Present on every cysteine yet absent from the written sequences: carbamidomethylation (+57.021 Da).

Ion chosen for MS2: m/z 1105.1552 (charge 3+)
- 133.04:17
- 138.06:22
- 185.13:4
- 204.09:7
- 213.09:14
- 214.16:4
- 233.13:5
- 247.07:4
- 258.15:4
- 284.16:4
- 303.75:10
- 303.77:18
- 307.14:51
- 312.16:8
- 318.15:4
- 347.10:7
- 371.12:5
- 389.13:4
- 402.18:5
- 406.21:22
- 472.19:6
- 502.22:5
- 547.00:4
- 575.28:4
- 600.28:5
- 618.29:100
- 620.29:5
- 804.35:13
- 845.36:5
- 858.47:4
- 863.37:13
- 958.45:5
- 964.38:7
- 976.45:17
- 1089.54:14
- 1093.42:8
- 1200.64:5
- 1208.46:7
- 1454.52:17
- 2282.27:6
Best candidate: QICPYGSGIIVAIDDSAVDMDECGEPDVCK
Confidence: high
Molecular formula: C137H217N35O52S4 | Calculated mass: 3312.4295 Da | Error: +4.3 ppm | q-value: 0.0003 | Neutral mass: 3312.444 Da | Order taken from the database: Q1-C3, P4-G8, V11-V18, D19-M20, G24-E25, P26-D27, C29-K30
Fragment matches: Imm-C(cam) (133.04), internal AI (185.13), internal PD (213.09), a2 (214.16), internal DM (247.07), internal SGI (258.15), y2 (307.14), internal PDV (312.16), internal PYG (318.15), internal ECG (347.10), internal DDSA (389.13), b3 (402.18), y3 (406.21), internal PDVC (472.19), internal PYGSGI (575.28), y5-H2O (600.28), y5 (618.29), y7 (804.35), b8-H2O (845.36), b8 (863.37), b9-H2O (958.45), y8 (964.38), b9 (976.45), b10 (1089.54), y9 (1093.42), y10 (1208.46), y12 (1454.52)

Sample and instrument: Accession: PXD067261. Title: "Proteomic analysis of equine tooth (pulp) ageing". The sample is from Equus caballus. Experimental condition: material: dental pulp of cheek tooth; extract: guanidine hydrochloride extract. The sample was digested using trypsin. Instrument for these spectra: Q Exactive HF.